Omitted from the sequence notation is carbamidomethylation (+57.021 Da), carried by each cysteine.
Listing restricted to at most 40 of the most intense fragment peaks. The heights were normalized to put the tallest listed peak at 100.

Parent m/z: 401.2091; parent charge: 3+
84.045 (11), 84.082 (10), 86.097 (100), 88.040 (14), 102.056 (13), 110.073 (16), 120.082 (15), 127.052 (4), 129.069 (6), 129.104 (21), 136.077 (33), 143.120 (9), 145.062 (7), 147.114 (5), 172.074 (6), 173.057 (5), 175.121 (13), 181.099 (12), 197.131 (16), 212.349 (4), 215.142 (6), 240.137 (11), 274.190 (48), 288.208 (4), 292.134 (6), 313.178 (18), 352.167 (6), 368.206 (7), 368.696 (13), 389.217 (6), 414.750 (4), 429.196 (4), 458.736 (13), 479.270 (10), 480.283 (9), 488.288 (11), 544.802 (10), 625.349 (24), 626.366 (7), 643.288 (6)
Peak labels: 86.097 is L/I immonium | 274.190 is y2 | 136.077 is Y immonium | 625.349 is y5 | 313.178 is y5^2 | 110.073 is H immonium | 88.040 is a1 | 175.121 is y1 | 458.736 is y7^2 | 368.696 is y6-NH3^2 | 84.045 is Q-NH3 immonium | 488.288 is y4 | 145.062 is a2 | 368.206 is y6-H2O^2 | 389.217 is y3 | 292.134 is YQ internal | 352.167 is HVD internal | 173.057 is b2 | 429.196 is YQH internal
Putative IDs:
  DGIYQHVDVR - almost certain
Modifications: none; Bond coverage: 7 of 9; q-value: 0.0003; Protein: Transcription elongation factor SPT6 (SUPT6H, Q7KZ85); Location: 1375-1384; Observed mass: 1200.605 Da

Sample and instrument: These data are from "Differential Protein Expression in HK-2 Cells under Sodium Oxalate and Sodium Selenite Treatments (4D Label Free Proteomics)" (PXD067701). Organism: Homo sapiens. Urea lysis, FASP trypsin digestion; nanoLC (EASY nLC 1200, 30 cm C18, 150 min gradient) on Q Exactive HF-X, data-dependent acquisition, HCD top 60. Sample conditions: strain: HK-2; material: cells. The peptides result from digestion with trypsin. Fragmentation: HCD.